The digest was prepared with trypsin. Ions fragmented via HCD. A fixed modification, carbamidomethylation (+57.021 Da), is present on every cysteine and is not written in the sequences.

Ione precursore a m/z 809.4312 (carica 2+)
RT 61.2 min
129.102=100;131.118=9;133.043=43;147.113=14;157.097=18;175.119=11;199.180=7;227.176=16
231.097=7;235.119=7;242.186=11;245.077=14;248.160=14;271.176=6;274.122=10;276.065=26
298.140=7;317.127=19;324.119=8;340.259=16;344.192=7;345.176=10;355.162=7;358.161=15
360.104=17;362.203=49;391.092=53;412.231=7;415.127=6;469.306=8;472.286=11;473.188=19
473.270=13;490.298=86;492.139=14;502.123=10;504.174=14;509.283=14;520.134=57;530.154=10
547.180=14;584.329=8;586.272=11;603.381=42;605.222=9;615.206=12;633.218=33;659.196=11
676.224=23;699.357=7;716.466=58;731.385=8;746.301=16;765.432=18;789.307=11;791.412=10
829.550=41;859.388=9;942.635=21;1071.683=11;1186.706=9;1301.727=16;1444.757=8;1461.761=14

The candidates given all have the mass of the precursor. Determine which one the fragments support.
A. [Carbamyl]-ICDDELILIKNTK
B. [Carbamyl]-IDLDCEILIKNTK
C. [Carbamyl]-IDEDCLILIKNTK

Chosen: A ([Carbamyl]-ICDDELILIKNTK). Matched b and y ions per candidate: 18 for A, 11 for B and 13 for C.

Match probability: 99%
Fragment ions: 129.102 = a1 | 133.043 = immonium C(cam) | 147.113 = y1 | 157.097 = b1 | 199.180 = LI-CO internal | 227.176 = LI internal | 242.186 = IK internal | 245.077 = DE internal | 248.160 = y2 | 276.065 = CD internal | 317.127 = b2 | 340.259 = LIL internal | 344.192 = y3-H2O | 345.176 = y3-NH3 | 358.161 = DEL internal | 360.104 = DDE internal | 362.203 = y3 | 391.092 = CDD internal | 472.286 = y4-H2O | 473.188 = DDEL internal | 473.270 = y4-NH3 | 490.298 = y4 | 520.134 = CDDE internal | 547.180 = b4 | 603.381 = y5 | 676.224 = b5 | 716.466 = y6 | 731.385 = y12(2+) | 789.307 = b6 | 829.550 = y7 | 942.635 = y8 | 1071.683 = y9 | 1186.706 = y10 | 1301.727 = y11 | 1461.761 = y12